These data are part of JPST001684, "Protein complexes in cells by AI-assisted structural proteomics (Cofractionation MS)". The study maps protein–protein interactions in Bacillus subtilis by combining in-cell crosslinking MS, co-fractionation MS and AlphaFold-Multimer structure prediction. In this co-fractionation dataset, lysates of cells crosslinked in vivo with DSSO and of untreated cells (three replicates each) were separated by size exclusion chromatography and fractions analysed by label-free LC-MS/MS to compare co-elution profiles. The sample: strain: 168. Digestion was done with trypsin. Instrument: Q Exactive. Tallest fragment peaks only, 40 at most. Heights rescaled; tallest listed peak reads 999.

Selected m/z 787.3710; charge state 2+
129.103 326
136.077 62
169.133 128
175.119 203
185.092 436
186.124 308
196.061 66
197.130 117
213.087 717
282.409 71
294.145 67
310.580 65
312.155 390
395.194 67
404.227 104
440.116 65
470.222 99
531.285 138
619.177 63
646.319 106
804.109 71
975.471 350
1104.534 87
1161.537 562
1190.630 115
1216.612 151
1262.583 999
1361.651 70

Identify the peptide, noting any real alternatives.
DPVTGETLDDENIR
P(correct): 0.99
Lower-ranked matches: none in contention

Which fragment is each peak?
m/z 175.119: y_1
m/z 531.285: y_4
m/z 646.319: y_5
m/z 975.471: y_8
m/z 1161.537: y_10
m/z 1262.583: y_11
m/z 1361.651: y_12
m/z 213.087: b_2
m/z 312.155: b_3
m/z 470.222: b_5
m/z 294.145: b_3-H2O
m/z 395.194: b_4-H2O
m/z 185.092: a_2
m/z 169.133: internal PV-CO
m/z 197.130: internal PV

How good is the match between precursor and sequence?
Calculated m/z: 787.3706; error: +0.4 ppm.